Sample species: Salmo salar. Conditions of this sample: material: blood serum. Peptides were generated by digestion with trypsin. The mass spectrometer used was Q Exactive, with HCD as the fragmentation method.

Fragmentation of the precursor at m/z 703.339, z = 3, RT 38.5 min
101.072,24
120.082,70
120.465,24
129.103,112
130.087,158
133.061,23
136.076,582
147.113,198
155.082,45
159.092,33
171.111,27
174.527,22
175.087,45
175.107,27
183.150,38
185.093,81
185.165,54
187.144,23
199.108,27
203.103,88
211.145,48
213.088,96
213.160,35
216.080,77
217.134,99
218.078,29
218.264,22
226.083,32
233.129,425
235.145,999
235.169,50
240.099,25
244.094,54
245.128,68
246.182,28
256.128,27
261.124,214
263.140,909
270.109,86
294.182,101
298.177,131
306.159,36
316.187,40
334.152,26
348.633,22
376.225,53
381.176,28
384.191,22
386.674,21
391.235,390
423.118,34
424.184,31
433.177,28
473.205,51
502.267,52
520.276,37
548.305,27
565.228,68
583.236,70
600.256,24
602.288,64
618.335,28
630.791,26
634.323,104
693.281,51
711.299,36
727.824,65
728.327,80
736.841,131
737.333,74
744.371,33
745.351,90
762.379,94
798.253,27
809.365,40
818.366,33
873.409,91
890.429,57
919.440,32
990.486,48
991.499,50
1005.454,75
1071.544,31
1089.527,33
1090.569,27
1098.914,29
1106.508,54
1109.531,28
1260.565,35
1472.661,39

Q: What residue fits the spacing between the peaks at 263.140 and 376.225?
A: The gap equals 113.085 and corresponds to leucine or isoleucine (L/I), which has a residue mass of 113.084.

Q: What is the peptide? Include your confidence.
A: YVIPYPDGPTDQQNEPFK - almost certain

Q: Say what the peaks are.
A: Q immonium 101.07, F immonium 120.08, y1-H2O 129.10, y1-NH3 130.09, Y immonium 136.08, y1 147.11, int GP 155.08, int PT-CO 171.11, int IP-CO 183.15, int PD-CO 185.09, int VI-CO 185.17, int PT 199.11, int IP 211.15, int PD 213.09, int VI 213.16, int PY-CO 233.13, a2 235.15, int DQ 244.09, b2-H2O 245.13, int GPT 256.13, int PY 261.12, b2 263.14, int PDG 270.11, y2 294.18, b3 376.23, y3 391.24, int PYPD 473.21, y4-H2O 502.27, y4 520.28, int PDGPTD 583.24, y10^2+ 602.29, b5-H2O 618.34, y11^2+ 630.79, y5 634.32, y13-H2O^2+ 727.82, y13-NH3^2+ 728.33, y13^2+ 736.84, y6-H2O 744.37, y6-NH3 745.35, y6 762.38, y14-H2O^2+ 809.37, y14^2+ 818.37, y7-NH3 873.41, y7 890.43, y8 1005.45, y9 1106.51, y11 1260.57, y13 1472.66

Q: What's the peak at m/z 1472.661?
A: At m/z 1472.661: y13, corresponding to the last 13 residues (PDGPTDQQNEPFK), charge 1+.